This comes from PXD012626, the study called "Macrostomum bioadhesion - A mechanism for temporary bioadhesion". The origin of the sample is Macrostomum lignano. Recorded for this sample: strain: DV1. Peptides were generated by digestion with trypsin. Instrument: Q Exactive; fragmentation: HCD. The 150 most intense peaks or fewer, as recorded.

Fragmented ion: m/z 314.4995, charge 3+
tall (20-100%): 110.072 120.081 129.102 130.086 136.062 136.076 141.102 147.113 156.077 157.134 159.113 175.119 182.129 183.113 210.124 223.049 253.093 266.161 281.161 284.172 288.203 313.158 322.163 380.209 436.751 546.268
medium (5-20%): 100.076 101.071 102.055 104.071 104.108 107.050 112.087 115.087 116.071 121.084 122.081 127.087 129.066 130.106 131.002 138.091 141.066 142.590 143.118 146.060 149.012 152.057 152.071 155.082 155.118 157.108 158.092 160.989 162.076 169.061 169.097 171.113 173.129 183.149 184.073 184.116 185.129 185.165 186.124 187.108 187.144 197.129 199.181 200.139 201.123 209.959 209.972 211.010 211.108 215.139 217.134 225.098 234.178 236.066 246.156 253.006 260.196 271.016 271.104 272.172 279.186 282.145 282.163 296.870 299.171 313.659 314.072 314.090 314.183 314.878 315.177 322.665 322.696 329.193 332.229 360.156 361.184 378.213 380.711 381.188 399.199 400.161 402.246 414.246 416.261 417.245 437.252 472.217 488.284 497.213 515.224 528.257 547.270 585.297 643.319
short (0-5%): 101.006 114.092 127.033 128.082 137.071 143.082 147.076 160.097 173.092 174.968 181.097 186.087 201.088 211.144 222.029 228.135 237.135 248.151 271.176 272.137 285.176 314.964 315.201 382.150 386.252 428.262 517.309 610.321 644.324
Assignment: QVAPFDHK
Confidence: almost certain
Bond coverage: 6 of 7
Fragment ions: 101.07 a(1), 110.07 imm(H), 120.08 imm(F), 121.08 imm(F) 13C, 129.10 y(1)-H2O, 130.09 y(1)-NH3, 130.11 y(1)-H2O 13C, 142.59 y(2)++, 147.11 y(1), 200.14 a(2), 210.12 b(2)-H2O, 211.11 b(2)-NH3, 228.14 b(2), 266.16 y(2)-H2O, 271.18 a(3), 281.16 b(3)-H2O, 282.15 b(3)-NH3, 282.16 b(3)-H2O 13C, 284.17 y(2), 285.18 y(2) 13C, 299.17 b(3), 322.16 y(5)++, 322.67 y(5)++ 13C, 360.16 int. PFD, 378.21 b(4)-H2O, 381.19 y(3)-H2O, 399.20 y(3), 400.16 int. FDH, 497.21 int. PFDH, 528.26 y(4)-H2O, 546.27 y(4), 547.27 y(4) 13C, 643.32 y(5), 644.32 y(5) 13C